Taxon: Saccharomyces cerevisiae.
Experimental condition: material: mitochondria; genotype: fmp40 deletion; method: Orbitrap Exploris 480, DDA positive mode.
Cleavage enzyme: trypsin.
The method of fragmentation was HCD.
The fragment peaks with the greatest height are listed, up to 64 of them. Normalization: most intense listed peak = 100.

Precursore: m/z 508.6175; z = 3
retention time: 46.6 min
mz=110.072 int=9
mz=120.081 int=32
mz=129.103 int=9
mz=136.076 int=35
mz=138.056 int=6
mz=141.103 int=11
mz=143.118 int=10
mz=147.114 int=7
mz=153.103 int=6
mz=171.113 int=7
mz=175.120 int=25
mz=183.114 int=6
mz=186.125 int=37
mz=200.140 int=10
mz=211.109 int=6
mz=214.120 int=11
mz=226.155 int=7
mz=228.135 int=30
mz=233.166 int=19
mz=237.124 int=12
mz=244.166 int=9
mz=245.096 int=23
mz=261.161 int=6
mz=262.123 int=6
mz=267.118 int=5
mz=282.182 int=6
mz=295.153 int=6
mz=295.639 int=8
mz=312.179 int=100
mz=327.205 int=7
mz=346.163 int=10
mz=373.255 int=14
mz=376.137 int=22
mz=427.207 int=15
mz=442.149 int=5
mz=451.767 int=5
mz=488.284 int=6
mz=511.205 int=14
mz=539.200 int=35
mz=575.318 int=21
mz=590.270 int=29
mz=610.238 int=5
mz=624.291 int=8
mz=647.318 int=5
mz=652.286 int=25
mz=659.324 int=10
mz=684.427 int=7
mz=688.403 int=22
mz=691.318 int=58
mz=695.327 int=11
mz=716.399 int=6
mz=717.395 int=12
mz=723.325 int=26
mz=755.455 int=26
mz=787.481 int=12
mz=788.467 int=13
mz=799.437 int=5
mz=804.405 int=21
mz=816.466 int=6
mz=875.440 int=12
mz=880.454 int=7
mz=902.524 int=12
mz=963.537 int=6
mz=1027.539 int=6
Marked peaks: y1 (147.114), y2 (244.166), y6 (717.395), y7 (880.454), y8 (1027.539), b2 (214.120), b3 (327.205), y1-18 (129.103), y2-18 (226.155), y7-64 (816.466), y8-64 (963.537), a2 (186.125), immonium F (120.081), immonium Y (136.076)
Peptide: NVIGIFYTM(ox)PKPK (99%)
PTMs: oxidation on M9
Mass error: +5.8 ppm
Share of listed intensity explained: 20%
Cleavages seen: 7 of 12
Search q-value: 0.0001
Measured neutral mass: 1522.831 Da
Residues the ladder does not order: N1-V2, G4-I5, T8-K11